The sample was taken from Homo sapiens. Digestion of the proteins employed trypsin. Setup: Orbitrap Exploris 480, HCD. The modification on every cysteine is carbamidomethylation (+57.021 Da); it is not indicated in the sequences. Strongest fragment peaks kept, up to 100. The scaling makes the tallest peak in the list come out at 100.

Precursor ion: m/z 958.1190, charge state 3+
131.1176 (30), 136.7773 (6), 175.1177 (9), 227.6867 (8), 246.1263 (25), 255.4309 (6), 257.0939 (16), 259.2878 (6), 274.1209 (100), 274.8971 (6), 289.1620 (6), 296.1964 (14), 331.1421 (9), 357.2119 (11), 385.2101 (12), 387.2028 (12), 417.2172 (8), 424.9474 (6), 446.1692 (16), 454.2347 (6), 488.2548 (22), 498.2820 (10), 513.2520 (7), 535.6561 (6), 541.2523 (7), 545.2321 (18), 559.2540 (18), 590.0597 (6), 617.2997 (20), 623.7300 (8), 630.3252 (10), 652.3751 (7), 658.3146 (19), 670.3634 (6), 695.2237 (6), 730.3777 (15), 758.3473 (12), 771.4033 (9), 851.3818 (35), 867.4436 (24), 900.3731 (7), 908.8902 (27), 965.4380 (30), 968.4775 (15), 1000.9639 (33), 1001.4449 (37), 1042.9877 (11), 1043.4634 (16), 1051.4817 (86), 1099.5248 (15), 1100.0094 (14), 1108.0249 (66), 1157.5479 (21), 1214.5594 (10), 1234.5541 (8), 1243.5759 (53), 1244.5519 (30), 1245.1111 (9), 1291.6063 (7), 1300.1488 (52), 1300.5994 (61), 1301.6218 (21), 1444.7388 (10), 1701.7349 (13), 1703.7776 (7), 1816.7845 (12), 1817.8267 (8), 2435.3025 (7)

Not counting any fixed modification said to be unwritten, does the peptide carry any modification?
None.

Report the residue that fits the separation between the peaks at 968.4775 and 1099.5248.
The interval measures 131.0473 and matches methionine (M), residue mass 131.0405.

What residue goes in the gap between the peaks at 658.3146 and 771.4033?
The residue matching the gap of 113.0887 is leucine or isoleucine (L/I), residue mass 113.0841.

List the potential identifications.
1. LCIGDVITAIDGENTSNMTHLEAQNR: 99%

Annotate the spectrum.
175.1177	y1 +R
289.1620	y2 +N
417.2172	y3 +Q
488.2548	y4 +A
617.2997	y5 +E
730.3777	y6 +L
867.4436	y7 +H
968.4775	y8 +T
1099.5248	y9 +M
1300.5994	y11 +SN
758.3473	y13++ +NT
1701.7349	y15 +GE
851.3818	y15++
1816.7845	y16 +D
908.8902	y16++
965.4380	y17++ +I
1000.9639	y18++ +A
1051.4817	y19++ +T
1108.0249	y20++ +I
1157.5479	y21++ +V
1243.5759	y23++ +GD
274.1209	b2 +LC
387.2028	b3 +I
559.2540	b5 +GD
658.3146	b6 +V
771.4033	b7 +I
900.3731	y16-NH3++
1234.5541	y23-H2O++
1291.6063	y24-NH3++
541.2523	b5-H2O
246.1263	a2
630.3252	a6
331.1421	internal CIG
446.1692	internal CIGD

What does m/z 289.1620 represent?
The identity of the m/z 289.1620 peak is y2: the last 2 residues (NR), charge 1+.

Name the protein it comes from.
PDZ and LIM domain protein 1 (PDLIM1, O00151), residues 44 to 69.

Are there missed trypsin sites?
It has none.